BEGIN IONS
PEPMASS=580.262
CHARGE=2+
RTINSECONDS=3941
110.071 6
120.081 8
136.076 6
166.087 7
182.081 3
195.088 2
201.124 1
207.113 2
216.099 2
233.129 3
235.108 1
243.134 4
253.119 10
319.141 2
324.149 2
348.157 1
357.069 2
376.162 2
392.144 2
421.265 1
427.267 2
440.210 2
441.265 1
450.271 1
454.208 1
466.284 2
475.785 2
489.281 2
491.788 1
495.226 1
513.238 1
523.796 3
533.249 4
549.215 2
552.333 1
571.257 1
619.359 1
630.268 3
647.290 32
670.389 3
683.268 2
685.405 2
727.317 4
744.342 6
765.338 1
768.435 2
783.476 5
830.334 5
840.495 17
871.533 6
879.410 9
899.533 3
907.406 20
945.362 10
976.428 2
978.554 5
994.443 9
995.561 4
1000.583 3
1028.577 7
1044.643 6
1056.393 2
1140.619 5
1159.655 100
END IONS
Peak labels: y1 = 166.09 | y2 = 253.12 | y4 = 513.24 | b4 = 533.25 | b5 = 647.29 | b5++ = 324.15 | b6 = 744.34 | b7 = 907.41 | b7++ = 454.21 | b8 = 994.44 | y2-H2O = 235.11 | y4-H2O = 495.23 | b5-NH3 = 630.27 | b6-NH3 = 727.32 | b8-H2O = 976.43 | a7 = 879.41 | precursor-H2O++ = 571.26 | int(PYS) = 348.16 | Imm-F = 120.08 | Imm-Y = 136.08
Assignment: FRNDNPYSF [0.98]
PTMs: none
Calculated mass: 1158.5094 Da
Bond coverage: 5 of 8
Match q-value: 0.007
Taxon: Homo sapiens
Observed mass: 1158.509 Da
Residues whose order the peaks leave open: F1-D4
Probable second peptide in the scan: RTDAILLGHY, charge 2, m/z 579.82; its peaks: y1 = 182.08 | y2 = 319.14 | y3 = 376.16 | b6 = 670.39 | b7 = 783.48 | b8 = 840.50

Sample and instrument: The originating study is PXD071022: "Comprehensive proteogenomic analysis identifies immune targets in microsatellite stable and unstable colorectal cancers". The sample was obtained from Homo sapiens. Sample details: material: primary tumor tissue (colon); clinical group: colorectal adenocarcinoma; extract: HLA class I peptides (W6/32 immunoprecipitation). Peptides analyzed as is, no protease digest. Run on Orbitrap Ascend.